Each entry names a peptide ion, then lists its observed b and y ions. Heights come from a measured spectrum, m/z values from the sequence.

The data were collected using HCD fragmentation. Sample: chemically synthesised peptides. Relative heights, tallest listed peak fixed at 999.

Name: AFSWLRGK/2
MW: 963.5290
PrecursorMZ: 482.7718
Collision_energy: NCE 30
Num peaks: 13
147.113 30 y1
204.134 30 y2
219.113 310 b2
306.145 90 b3
330.203 50 y5²⁺
360.235 80 y3
373.719 220 y6²⁺
447.253 200 y7²⁺
473.319 360 y4
659.399 370 y5
746.431 999 y6
818.431 20 b7
893.499 50 y7

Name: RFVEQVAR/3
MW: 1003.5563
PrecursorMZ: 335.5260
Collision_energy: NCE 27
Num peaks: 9
175.119 999 y1
246.156 919 y2
304.177 879 b2
345.224 899 y3
403.245 899 b3
473.283 440 y4
532.288 749 b4
602.326 70 y5
660.346 240 b5

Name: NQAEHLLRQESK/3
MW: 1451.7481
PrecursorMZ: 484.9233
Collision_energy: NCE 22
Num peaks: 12
147.113 10 y1
234.145 120 y2
243.109 180 b2
314.146 30 b3
380.719 20 y6²⁺
437.261 20 y7²⁺
505.791 60 y8²⁺
570.312 120 y9²⁺
605.831 999 y10²⁺
610.313 230 b10²⁺
653.829 30 b11²⁺
669.860 60 y11²⁺

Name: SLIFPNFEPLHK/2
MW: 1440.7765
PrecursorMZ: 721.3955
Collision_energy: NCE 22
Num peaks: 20
147.113 40 y1
201.123 230 b2
284.172 30 y2
314.207 699 b3
461.276 250 b4
491.261 330 y8²⁺
494.309 130 y4
558.329 10 b5
564.795 649 y9²⁺
621.338 220 y10²⁺
623.351 30 y5
677.880 10 y11²⁺
770.420 20 y6
819.440 20 b7
884.462 40 y7
948.483 40 b8
981.515 999 y8
1128.584 260 y9
1241.668 50 y10
1295.678 30 b11

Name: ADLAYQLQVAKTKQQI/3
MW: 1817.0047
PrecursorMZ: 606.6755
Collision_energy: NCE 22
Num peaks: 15
187.071 90 b2
300.155 250 b3
371.193 140 b4
458.285 20 y8²⁺
522.314 30 y9²⁺
534.256 30 b5
578.856 90 y10²⁺
601.332 20 b11²⁺
617.362 10 y5
642.885 220 y11²⁺
715.904 30 b13²⁺
724.417 999 y12²⁺
759.936 689 y13²⁺
816.494 260 y7
873.991 60 y15²⁺